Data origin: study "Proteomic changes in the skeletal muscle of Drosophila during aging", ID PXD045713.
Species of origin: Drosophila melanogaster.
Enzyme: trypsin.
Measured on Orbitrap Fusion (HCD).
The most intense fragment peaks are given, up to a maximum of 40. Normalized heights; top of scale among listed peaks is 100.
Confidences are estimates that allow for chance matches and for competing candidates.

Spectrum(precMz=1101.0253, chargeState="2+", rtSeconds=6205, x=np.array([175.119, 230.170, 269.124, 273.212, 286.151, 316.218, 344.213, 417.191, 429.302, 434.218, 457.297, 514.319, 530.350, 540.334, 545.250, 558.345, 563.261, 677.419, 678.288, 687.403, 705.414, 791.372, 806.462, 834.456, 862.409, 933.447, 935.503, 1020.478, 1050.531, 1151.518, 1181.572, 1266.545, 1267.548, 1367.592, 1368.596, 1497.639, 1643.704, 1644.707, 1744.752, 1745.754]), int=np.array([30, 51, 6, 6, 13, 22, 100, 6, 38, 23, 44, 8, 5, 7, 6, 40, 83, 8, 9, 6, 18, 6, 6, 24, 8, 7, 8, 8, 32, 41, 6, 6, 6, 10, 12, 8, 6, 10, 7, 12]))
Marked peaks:
* 175.12 = y(1)
* 230.17 = intact tag
* 286.15 = y(2)-NH3
* 316.22 = a(1)
* 344.21 = b(1)
* 417.19 = y(3)-NH3
* 429.30 = a(2)
* 434.22 = y(3)
* 457.30 = b(2)
* 530.35 = a(3)
* 540.33 = b(3)-H2O
* 545.25 = y(4)-H2O
* 558.35 = b(3)
* 563.26 = y(4)
* 677.42 = a(4)
* 678.29 = y(5)
* 687.40 = b(4)-H2O
* 705.41 = b(4)
* 791.37 = y(6)
* 806.46 = a(5)
* 834.46 = b(5)
* 862.41 = y(7)
* 933.45 = y(8)
* 935.50 = b(6)
* 1020.48 = y(9)
* 1050.53 = b(7)
* 1151.52 = y(10)
* 1181.57 = b(8)
* 1266.55 = y(11)
* 1267.55 = y(11) 13C
* 1367.59 = y(12)
* 1368.60 = y(12) 13C
* 1643.70 = y(14)
* 1644.71 = y(14) 13C
* 1744.75 = y(15)
* 1745.75 = y(15) 13C
Peptide candidates:
- (tmt)-NITFETDMSAALDEMQR	almost certain, 99%
Modified residues: a TMT 6/10/11-plex tag on the N-terminus | Chemical formula: C89[13C]4H150N23[15N]O33S2 | Calculated monoisotopic mass: 2200.0343 Da | Mass error: +0.8 ppm | Intensity explained: 96% | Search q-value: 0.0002 | From protein: Ryanodine receptor (RyR, Q24498) | Taxon: Drosophila melanogaster | Neutral mass: 2200.036 Da